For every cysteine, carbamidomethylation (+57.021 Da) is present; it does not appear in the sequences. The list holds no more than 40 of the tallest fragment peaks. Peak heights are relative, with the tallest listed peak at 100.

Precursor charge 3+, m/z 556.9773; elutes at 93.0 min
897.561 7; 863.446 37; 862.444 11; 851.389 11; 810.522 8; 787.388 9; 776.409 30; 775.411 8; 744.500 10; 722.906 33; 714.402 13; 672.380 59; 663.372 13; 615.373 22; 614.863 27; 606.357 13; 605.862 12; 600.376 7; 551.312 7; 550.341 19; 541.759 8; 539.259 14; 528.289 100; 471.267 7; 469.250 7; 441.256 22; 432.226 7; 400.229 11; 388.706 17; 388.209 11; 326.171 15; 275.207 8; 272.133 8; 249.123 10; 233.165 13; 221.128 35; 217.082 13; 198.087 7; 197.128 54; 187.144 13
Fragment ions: y2 +KK = 275.21, y6 = 744.50, y9(2+) +NQI = 550.34, y10(2+) +E = 614.86, y11(2+) +D = 672.38, y12(2+) +T = 722.91, b3 +[Gln->pyro-Glu]-QIT = 326.17, y10-H2O(2+) = 605.86, y10-NH3(2+) = 606.36, y11-H2O(2+) = 663.37, y12-NH3(2+) = 714.40, a2 = 197.13, parent-NH3(3+) = 551.31
Suggested sequence: [Gln->pyro-Glu]-QITDENQIKELVKK - 90%
Molecular formula: C73H125N19O25 | Mass error: +0.4 ppm | Intensity explained: 39% | Source protein: Aspartyl/glutamyl-tRNA(Asn/Gln) amidotransferase subunit B (gatB, O66766) | Protein positions: 414-427

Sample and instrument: Taxonomy: Aquifex aeolicus. enzyme=trypsin. Fragment spectra were generated by HCD and measured on Q Exactive.